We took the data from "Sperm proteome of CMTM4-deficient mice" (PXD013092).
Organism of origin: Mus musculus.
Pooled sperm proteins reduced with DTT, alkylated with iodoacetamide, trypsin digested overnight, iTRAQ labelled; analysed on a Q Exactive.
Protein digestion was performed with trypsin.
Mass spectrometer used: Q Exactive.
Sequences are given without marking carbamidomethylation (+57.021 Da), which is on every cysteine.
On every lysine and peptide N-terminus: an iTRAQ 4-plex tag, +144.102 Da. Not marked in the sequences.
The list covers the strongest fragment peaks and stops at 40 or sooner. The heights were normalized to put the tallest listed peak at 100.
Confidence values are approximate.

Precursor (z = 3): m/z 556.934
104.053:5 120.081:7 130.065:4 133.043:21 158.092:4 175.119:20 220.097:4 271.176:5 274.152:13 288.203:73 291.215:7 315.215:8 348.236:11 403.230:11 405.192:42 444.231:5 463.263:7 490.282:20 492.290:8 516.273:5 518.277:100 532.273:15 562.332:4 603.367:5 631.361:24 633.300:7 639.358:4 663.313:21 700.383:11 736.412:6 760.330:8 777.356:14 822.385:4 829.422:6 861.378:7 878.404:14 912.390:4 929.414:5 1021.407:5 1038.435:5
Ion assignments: 175.119 (y1 +R), 288.203 (y2 +L), 403.230 (y3 +D), 532.273 (y4 +E), 663.313 (y5 +M), 777.356 (y6 +N), 878.404 (y7 +T), 1038.435 (y8 +C), 274.152 (b1 +E), 405.192 (b2 +M), 518.277 (b3 +L), 631.361 (b4 +I), 158.092 (y1-NH3), 271.176 (y2-NH3), 760.330 (y6-NH3), 861.378 (y7-NH3), 1021.407 (y8-NH3), 490.282 (a3), 603.367 (a4), 104.053 (immonium M), 133.043 (immonium C(cam))
Top hit: EMLICTNMEDLR
Assignment confidence: 99%
Not ruled out: none
Modifications: only the fixed ones
Chemical formula: C65[13C]3H117N18[15N]O23S3
Share of listed intensity explained: 79%
Bond coverage: 11 of 11
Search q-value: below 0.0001
Source protein: Septin-10 (Septin10, Q8C650)
Location: 273-284
Organism: Mus musculus
Measured neutral mass: 1667.780 Da
Residues whose order the peaks leave open: none